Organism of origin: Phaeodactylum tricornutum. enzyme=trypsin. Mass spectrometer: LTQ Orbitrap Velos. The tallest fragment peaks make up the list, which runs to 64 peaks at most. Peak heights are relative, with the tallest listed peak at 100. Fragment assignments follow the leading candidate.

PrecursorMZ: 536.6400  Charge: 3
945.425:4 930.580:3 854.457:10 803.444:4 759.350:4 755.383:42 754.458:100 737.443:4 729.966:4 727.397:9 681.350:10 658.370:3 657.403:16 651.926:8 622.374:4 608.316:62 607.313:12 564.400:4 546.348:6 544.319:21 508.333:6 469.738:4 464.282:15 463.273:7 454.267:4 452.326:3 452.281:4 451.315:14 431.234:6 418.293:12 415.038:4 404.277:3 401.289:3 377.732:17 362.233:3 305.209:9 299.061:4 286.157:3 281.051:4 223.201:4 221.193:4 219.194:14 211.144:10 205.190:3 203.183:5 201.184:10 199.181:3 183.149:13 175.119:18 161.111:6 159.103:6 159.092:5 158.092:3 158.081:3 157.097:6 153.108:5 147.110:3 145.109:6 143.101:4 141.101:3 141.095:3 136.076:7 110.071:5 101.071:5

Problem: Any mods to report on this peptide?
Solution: Yes, namely an iTRAQ 8-plex tag on the N-terminus.

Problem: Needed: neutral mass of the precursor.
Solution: Neutral mass = 3 × (m/z − 1.00728) = 1606.898 Da.

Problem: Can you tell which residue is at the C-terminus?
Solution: Arginine, written R.

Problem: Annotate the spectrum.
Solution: 101.071 imm Q, 158.092 y1-17, 175.119 y1, 183.149 int(PL-28), 211.144 int(PL), 377.732 y6^2, 431.234 y3, 544.319 y4, 608.316 b3, 657.403 y5, 737.443 y6-17, 754.458 y6, 755.383 b4, 854.457 b5

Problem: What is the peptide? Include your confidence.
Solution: (itraq8)-STDFVPLLQQR (confident)

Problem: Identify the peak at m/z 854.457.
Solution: The identity of the m/z 854.457 peak is b5: the first 5 residues (STDFV), charge 1+.

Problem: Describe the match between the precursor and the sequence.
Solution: The theoretical value, m/z 536.6401, yields a relative error of -0.2 ppm.

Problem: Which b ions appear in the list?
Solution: b3, b4 and b5.